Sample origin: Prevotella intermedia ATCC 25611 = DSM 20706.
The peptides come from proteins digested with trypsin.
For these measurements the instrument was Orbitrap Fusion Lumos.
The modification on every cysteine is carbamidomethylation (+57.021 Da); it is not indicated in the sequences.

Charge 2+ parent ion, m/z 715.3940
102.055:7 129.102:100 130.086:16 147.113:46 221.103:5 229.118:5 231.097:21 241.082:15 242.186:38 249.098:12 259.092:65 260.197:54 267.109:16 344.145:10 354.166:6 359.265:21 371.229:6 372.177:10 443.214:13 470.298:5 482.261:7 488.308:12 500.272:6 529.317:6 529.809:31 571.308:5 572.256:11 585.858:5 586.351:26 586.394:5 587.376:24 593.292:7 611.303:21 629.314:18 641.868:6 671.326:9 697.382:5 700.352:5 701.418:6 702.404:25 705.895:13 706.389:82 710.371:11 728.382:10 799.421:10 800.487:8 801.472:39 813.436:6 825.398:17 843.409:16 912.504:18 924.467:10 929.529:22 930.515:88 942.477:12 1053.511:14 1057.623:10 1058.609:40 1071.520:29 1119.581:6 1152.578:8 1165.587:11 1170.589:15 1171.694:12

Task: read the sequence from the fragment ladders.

A precursor at m/z 715.3940 with charge 2+ means a neutral mass of 1428.773 Da.

The y ions, taken from the C-terminus, build up from water plus a proton (19.018):
y1 147.113: +128.095 = K
y2 260.197: +113.084 = L/I
y3 359.265: +99.068 = V
y4 488.308: +129.043 = maybe E
y5 587.376: +99.068 = V
y6 702.404: +115.028 = D
y7 801.472: +99.068 = V
y8 930.515: +129.043 = E
y9 1058.609: +128.094 = K
y10 1171.694: +113.085 = L/I
Gap from the last y ion to MH+: 258.09 = maybe E + E

The b-ion series, read from the N-terminus, with a start of 1.007 (one proton):
b2 259.092: +258.085 = maybe E + E
b3 372.177: +113.085 = L/I
b4 500.272: +128.095 = K
b5 629.314: +129.042 = E
b6 728.382: +99.068 = V
b7 843.409: +115.027 = D
b8 942.477: +99.068 = V
b9 1071.520: +129.043 = maybe E
b10 1170.589: +99.069 = V
The whole peptide (MH+ - H2O) lies 241.18 above the last b ion, matching a gap that fits K + L/I (order open)

Putting the steps together: <258.085>LKEVDV<129.043>VLK. This is not a full sequence. Leu and Ile weigh the same, so both are written L.

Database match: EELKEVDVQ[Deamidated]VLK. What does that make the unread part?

EE accounts for the 258.085 gap (calc. 258.085).
Q[Deamidated] accounts for the 129.043 gap (calc. 129.043).
The whole peptide comes to 1428.771 Da, against 1428.773 measured.

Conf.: 99%
Explained peaks:
102.06	a(1)
129.10	y(1)-H2O
130.09	y(1)-NH3
147.11	y(1)
229.12	EV internal
231.10	a(2)
241.08	b(2)-H2O
242.19	y(2)-H2O
259.09	b(2)
260.20	y(2)
344.15	EVD internal
354.17	b(3)-H2O
359.27	y(3)
371.23	ELK internal
372.18	b(3)
443.21	EVDV internal
470.30	y(4)-H2O
482.26	b(4)-H2O
488.31	y(4)
500.27	b(4)
529.81	y(9)++
586.35	y(10)++
587.38	y(5)
611.30	b(5)-H2O
629.31	b(5)
641.87	y(11)-H2O++
702.40	y(6)
706.39	prec-H2O++
710.37	b(6)-H2O
728.38	b(6)
801.47	y(7)
825.40	b(7)-H2O
843.41	b(7)
912.50	y(8)-H2O
924.47	b(8)-H2O
930.52	y(8)
942.48	b(8)
1053.51	b(9)-H2O
1058.61	y(9)
1071.52	b(9)
1152.58	b(10)-H2O
1170.59	b(10)
1171.69	y(10)